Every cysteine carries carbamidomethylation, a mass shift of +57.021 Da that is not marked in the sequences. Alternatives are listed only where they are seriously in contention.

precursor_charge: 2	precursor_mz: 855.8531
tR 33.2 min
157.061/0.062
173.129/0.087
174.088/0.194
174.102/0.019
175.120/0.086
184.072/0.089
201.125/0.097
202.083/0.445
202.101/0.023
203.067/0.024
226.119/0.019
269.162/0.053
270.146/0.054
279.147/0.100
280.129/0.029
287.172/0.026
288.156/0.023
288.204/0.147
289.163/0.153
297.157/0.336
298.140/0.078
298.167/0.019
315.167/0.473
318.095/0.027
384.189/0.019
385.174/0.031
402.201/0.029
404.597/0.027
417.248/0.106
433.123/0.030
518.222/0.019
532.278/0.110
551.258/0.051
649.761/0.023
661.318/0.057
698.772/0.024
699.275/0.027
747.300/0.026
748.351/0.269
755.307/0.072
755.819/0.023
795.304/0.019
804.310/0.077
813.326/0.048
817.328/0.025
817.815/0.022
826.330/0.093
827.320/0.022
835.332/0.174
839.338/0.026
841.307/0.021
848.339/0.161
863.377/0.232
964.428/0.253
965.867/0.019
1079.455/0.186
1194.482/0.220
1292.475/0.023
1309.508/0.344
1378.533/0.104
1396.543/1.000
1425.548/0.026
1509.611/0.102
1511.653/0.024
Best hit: NSISDDDTDSEDELR
Chance of being right: 0.99
Chemical formula: C65H103N19O35 | Theoretical neutral mass: 1709.6864 Da | Share of listed intensity explained: 77% | Cleavages seen: 13 of 14 | Protein: Nucleolar protein 8 (NOL8, Q76FK4) | Residues: 295-309 | Species: Homo sapiens | Stretches of unproven order: N1-S2
Matched peaks: 1396.54 is y12; 315.17 is b3; 202.08 is b2; 1309.51 is y11; 297.16 is b3-H2O; 748.35 is y6; 964.43 is y8; 863.38 is y7; 1194.48 is y10; 174.09 is a2; 1079.46 is y9; 288.20 is y2; 532.28 is y4; 417.25 is y3; 1378.53 is y12-H2O; 201.13 is internal-SI; 184.07 is b2-H2O; 173.13 is internal-SI-CO; 175.12 is y1; 298.14 is b3-NH3; 661.32 is y5; 270.15 is internal-SIS-H2O; 385.17 is b4-NH3; 433.12 is internal-SDDD; 402.20 is b4; 318.10 is internal-SDD; 699.28 is y12++ M+1; 287.17 is a3; 698.77 is y12++; 203.07 is internal-SD; 288.16 is internal-SIS; 1292.48 is y11-NH3; 384.19 is b4-H2O

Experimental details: The origin of the sample is Homo sapiens. Cleavage enzyme: trypsin. Fragmentation type: HCD.